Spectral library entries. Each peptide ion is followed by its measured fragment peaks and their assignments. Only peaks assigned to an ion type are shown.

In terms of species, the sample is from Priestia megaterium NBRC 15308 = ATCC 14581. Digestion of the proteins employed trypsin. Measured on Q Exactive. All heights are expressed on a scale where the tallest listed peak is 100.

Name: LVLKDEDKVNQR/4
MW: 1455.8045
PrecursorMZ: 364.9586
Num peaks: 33
101.1077 4 imm(K)
112.0872 6 imm(R-NH3)
158.0922 4 y1-NH3
175.1188 35 y1
185.1647 100 a2
213.1595 12 b2
217.0818 18 DE-CO internal
242.1859 11 LK internal
243.1087 20 NQ internal
244.1295 16 KD internal
245.0762 16 DE internal
286.1508 9 y2-NH3
303.1772 21 y2
355.1606 5 KDE-H2O internal
360.1039 5 DED internal
373.1713 5 KDE internal
400.1933 18 y3-NH3
417.2199 97 y3
488.1970 11 KDED internal
499.2598 5 y4-NH3
516.2884 99 y4
557.2856 4 y9-H2O^2
627.3565 15 y5-NH3
644.3835 84 y5
742.3884 3 y6-NH3
759.4104 50 y6
870.4402 38 y7-H2O
888.4529 25 y7
986.4539 15 y8-NH3
1003.4765 75 y8
1114.5494 23 y9-NH3
1131.5747 38 y9
1244.6630 7 y10
Confidence: secure, 99%

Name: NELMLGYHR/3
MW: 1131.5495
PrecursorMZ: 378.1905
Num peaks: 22
84.0448 31 imm(E-H2O)
86.0968 100 imm(L/I)
87.0557 19 a1
102.0552 42 imm(E)
104.0531 26 imm(M)
110.0714 19 imm(H)
112.0870 7 imm(R-NH3)
136.0755 26 imm(Y)
156.5922 10 y2^2
157.1078 3 y1-H2O
158.0920 6 y1-NH3
175.1187 77 y1
216.0976 8 a2
226.0812 8 b2-H2O
238.1236 6 y3^2
244.0919 3 b2
266.6355 9 y4^2
312.1784 17 y2
323.1769 13 y5^2
475.2390 5 y3
532.2621 55 y4
645.3442 25 y5
Confidence: secure, 99%

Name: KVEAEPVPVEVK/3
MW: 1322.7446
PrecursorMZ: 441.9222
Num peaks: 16
102.0551 13 imm(E)
129.1022 100 y1-H2O
130.0862 40 y1-NH3
147.1126 48 y1
211.1441 5 b2-NH3
228.1705 6 b2
246.1808 16 y2
286.1759 11 y5^2
339.2025 5 b3-H2O
357.2136 18 b3
375.2219 5 y3
428.2506 10 b4
474.2893 4 y4
539.2800 14 b5-H2O
557.2913 47 b5
571.3447 39 y5
Confidence: probable, 90%
Also possible: KIDAEPVPVEVK (outside chance, 10%)